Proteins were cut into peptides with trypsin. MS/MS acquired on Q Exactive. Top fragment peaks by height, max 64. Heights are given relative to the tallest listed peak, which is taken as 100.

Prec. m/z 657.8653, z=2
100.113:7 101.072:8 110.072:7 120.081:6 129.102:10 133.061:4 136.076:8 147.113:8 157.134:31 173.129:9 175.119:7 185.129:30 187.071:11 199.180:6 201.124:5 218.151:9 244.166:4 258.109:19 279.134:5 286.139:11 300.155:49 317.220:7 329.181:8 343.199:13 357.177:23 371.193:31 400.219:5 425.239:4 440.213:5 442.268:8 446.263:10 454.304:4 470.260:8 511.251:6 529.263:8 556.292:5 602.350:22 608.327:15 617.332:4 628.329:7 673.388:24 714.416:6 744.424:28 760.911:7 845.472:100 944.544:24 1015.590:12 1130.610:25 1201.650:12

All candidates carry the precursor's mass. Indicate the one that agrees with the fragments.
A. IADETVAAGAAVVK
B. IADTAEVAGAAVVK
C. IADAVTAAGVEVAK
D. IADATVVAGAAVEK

Choice C (IADAVTAAGVEVAK). Ion types: b and y; matched: 6 for A, 6 for B, 16 for C and 10 for D.

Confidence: 0.99
Fragment annotation:
845.472 → y(9)
300.155 → b(3)
157.134 → a(2)
371.193 → b(4)
185.129 → b(2)
744.424 → y(8)
1130.610 → y(12)
673.388 → y(7)
944.544 → y(10)
357.177 → int(ADAV)
602.350 → y(6)
258.109 → int(ADA)
343.199 → a(4)
1015.590 → y(11)
1201.650 → y(13)
187.071 → int(AD)
286.139 → int(DAV)
129.102 → y(1)-H2O
446.263 → y(4)
218.151 → y(2)
147.113 → y(1)
442.268 → a(5)
470.260 → b(5)
317.220 → y(3)
201.124 → y(2)-NH3